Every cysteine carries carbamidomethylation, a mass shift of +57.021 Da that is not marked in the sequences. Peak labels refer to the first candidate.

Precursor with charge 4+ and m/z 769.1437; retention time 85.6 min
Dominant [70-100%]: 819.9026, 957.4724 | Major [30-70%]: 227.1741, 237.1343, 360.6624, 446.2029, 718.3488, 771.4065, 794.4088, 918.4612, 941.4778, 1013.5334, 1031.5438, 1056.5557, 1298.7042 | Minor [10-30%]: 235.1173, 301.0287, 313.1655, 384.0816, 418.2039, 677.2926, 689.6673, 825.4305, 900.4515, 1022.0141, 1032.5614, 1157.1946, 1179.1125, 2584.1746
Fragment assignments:
227.1741 → int. LL
235.1173 → int. HP
237.1343 → int. HV
446.2029 → int. PSNF
718.3488 → b7
794.4088 → y6
819.9026 → y13++
900.4515 → b9-H2O
918.4612 → b9
957.4724 → y7
1013.5334 → b10-H2O
1022.0141 → y17++
1031.5438 → b10
1056.5557 → y8
1298.7042 → b13
Possible sequences:
1. [-17.0265]-QAGLLDHVTLPAVHPSNFHVYNQYTIR	0.90
Modifications: cyclisation to pyroglutamate on the N-terminus
Formula: C141H209N39O39
Error: -3.7 ppm
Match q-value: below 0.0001
From protein: Pleiotropic regulatory protein (degT, A0A0K2GGR5)
Protein positions: 266-292
Species: Nitrospira moscoviensis
Observed mass: 3072.546 Da

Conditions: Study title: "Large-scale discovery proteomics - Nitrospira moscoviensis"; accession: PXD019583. The sample originates from Nitrospira moscoviensis. Sample details: run type: fraction series; strain: M-1; genome: NZ_CP011801.1; material: cells; medium: NOB mineral salts medium with nitrite; setting: membrane bioreactor, steady state; extract: soluble protein fraction, high pH reversed-phase fractionated; fraction: high pH fraction 8. Enzyme: trypsin. Instrument = Q Exactive.